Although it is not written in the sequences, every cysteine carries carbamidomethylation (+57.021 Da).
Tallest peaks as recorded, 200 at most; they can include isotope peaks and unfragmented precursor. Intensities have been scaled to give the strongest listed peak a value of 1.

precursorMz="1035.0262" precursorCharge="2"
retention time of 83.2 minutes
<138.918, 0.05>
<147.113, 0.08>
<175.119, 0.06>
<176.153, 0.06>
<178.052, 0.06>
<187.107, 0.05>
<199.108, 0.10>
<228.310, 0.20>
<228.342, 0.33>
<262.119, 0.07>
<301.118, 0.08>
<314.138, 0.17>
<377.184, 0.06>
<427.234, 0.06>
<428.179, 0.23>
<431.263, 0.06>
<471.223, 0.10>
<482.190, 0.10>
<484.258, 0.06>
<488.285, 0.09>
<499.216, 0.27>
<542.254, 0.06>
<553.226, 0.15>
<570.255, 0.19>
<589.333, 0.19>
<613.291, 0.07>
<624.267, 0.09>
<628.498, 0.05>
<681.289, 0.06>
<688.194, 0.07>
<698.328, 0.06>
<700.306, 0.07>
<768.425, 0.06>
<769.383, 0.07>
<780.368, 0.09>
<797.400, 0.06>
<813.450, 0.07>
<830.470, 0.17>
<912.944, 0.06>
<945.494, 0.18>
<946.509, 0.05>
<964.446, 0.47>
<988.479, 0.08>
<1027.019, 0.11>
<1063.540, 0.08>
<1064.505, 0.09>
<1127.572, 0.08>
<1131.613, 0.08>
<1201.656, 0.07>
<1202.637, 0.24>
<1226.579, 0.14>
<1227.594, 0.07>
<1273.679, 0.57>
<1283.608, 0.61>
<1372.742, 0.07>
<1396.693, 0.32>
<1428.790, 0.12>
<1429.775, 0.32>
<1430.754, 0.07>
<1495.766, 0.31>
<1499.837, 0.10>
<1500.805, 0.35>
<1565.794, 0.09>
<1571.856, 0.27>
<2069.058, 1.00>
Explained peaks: 175.119 (y1) | 780.368 (y6) | 964.446 (y8) | 1226.579 (y10) | 1283.608 (y11) | 1396.693 (y12) | 1495.766 (y13) | 262.119 (b2) | 1202.637 (b11) | 768.425 (b7-H2O) | 2069.058 (prec) | 427.234 (internal NQAL)
Leading candidate: FNQALVLGYVPSANQEYR
Confidence: firm, 99%
Modified residues: none
Elemental formula: C94H141N25O28
Error: +0.0 ppm
Share of listed intensity explained: 34%
From protein: Outer membrane cobalamin receptor protein (NCTC10529_01356, A0AAX2J408)
Residues: 131-148
Protein's organism: Kingella kingae
Order taken from the database: F1-N2, Q3-L5, Y9-V10, A13-Y17

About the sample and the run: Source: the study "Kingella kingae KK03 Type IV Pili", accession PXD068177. Organism(s): Kingella kingae PYKK081. Experimental condition: strain: KK03; genotype: wild type; material: purified type IV pili; medium: chocolate agar. Peptides were produced with trypsin as the protease. Instrument = Orbitrap Exploris 480.